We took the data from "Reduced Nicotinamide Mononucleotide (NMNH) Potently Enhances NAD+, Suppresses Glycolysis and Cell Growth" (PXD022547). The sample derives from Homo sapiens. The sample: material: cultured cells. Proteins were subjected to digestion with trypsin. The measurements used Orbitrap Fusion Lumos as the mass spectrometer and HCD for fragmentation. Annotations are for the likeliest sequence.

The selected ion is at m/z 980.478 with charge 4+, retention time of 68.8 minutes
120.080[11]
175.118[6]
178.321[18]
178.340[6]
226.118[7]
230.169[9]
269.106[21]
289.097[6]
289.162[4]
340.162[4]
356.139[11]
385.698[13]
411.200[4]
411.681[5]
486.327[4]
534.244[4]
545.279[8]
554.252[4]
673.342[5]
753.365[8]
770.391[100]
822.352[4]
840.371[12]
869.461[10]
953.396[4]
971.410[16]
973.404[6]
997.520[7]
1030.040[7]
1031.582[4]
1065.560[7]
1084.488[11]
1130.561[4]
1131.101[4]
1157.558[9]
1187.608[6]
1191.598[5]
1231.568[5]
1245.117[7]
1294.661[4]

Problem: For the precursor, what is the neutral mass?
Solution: 3917.883 Da. Working: subtract the proton mass 1.00728 from the m/z, then multiply by 4.

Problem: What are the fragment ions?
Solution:
ion	m/z
y1	175.12
y2	289.16
y5	545.28
y6	673.34
y7	770.39
y7^2+	385.70
y8	869.46
y9	997.52
y10	1157.56
y16^2+	1030.04
y17^2+	1065.56
b2	269.11
b3	356.14
b8	840.37
b9	971.41
b10	1084.49
b11	1231.57
b21^2+	1245.12
y7-NH3	753.37
b8-H2O	822.35
b8-H2O^2+	411.68
b9-H2O	953.40
b10-NH3^2+	534.24
int PQ	226.12
int C[Carbamidomethyl]Q	289.10
int PQN	340.16
int PQNA	411.20
int AGK[TMT6plex]	486.33
immonium F	120.08
intact tag	230.17

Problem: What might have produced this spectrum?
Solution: MHSPQTSAMLFTVDNEAGK[TMT6plex]ITC[Carbamidomethyl]LC[Carbamidomethyl]QVPQNAANR [firm, 99%]

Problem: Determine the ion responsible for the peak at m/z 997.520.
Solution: The peak at m/z 997.520 is assigned to y9, which represents the last 9 residues (QVPQNAANR), charge 1+.

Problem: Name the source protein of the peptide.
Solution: Alanine--tRNA ligase, cytoplasmic (AARS1, P49588), residues 880 to 912.

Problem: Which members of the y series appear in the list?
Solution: y1, y2, y5, y6, y7, y8, y9, y10, y16 and y17.